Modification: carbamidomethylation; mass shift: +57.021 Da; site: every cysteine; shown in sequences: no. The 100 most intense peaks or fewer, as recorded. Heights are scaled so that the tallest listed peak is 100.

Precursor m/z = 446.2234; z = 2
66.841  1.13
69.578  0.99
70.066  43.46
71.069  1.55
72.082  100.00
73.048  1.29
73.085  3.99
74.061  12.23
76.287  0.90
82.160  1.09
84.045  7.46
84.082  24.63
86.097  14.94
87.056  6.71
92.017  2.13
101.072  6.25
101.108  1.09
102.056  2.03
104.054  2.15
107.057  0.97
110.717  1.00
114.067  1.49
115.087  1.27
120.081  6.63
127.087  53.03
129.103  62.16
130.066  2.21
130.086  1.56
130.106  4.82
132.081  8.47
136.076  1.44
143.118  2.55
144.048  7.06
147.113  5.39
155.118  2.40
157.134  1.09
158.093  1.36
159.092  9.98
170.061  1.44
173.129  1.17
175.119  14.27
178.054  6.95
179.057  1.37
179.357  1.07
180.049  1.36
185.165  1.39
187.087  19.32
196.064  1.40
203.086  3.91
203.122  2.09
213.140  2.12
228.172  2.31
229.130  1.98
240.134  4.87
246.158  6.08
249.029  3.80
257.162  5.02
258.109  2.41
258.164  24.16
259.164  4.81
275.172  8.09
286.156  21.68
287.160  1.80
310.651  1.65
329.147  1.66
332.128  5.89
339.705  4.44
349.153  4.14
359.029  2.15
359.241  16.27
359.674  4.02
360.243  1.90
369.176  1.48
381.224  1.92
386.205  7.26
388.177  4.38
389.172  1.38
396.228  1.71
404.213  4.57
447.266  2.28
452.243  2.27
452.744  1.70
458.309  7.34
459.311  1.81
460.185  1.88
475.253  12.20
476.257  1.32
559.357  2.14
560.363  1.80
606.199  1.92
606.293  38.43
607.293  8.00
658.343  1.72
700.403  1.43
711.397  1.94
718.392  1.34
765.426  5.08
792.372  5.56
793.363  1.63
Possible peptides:
- VWMAEQK - high, 99%
Precursor mass error: +0.3 ppm
Bond coverage: 6 of 6
From protein: Corepressor interacting with RBPJ 1 (CIR1, Q86X95)
Residues: 25-31
What each peak is: 72.082 (V immonium), 73.085 (V immonium 13C), 84.045 (E-H2O immonium), 84.082 (K-NH3 immonium), 101.072 (Q immonium), 101.108 (K immonium), 102.056 (E immonium), 104.054 (M immonium), 129.103 (y1-H2O), 130.086 (y1-NH3), 130.106 (y1-H2O 13C), 147.113 (y1), 159.092 (W immonium), 257.162 (y2-H2O), 258.164 (a2), 259.164 (a2 13C), 275.172 (y2), 286.156 (b2), 287.160 (b2 13C), 329.147 (int AEQ), 332.128 (int MAE), 386.205 (y3-H2O), 388.177 (y6-NH3++), 404.213 (y3), 460.185 (int MAEQ), 475.253 (y4), 476.257 (y4 13C), 606.293 (y5), 607.293 (y5 13C), 792.372 (y6)

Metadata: Taxon: Homo sapiens. The sample: treatment: SP1 motif DNA; method: label-free; reduction/alkylation: DTT and iodoacetamide. Digestion protease: trypsin. Frag. method: HCD.